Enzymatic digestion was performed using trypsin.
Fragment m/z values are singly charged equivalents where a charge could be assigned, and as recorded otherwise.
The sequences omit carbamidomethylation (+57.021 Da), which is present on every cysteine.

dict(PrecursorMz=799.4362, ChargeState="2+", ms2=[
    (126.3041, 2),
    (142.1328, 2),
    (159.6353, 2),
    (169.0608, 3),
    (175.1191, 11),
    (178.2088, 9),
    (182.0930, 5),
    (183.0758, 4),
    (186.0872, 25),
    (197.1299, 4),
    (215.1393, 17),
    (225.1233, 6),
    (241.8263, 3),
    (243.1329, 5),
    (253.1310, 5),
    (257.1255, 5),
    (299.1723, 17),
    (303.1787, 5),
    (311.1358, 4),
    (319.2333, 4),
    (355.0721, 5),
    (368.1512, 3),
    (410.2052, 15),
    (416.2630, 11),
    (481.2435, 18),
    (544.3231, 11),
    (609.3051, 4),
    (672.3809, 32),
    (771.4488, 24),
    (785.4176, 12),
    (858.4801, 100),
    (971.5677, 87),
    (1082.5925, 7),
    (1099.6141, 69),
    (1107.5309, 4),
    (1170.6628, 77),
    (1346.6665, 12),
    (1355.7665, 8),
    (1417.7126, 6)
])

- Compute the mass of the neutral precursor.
  Applying (m/z − 1.00728) × 2 yields 1596.858 Da.

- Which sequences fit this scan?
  {"ELGQAQLSVQQLQR": 0.99}

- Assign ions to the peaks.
  y1+ at 175.12, y2+ at 303.18, y3+ at 416.26, y4+ at 544.32, y5+ at 672.38, y6+ at 771.45, y7+ at 858.48, y8+ at 971.57, y10+ at 1170.66, b2+ at 243.13, y9-NH3+ at 1082.59, b2-H2O+ at 225.12, b4-H2O+ at 410.21, b5-H2O+ at 481.24, b6-H2O+ at 609.31, a2+ at 215.14, internal-GQ at 186.09, internal-QQ at 257.13, internal-LGQ at 299.17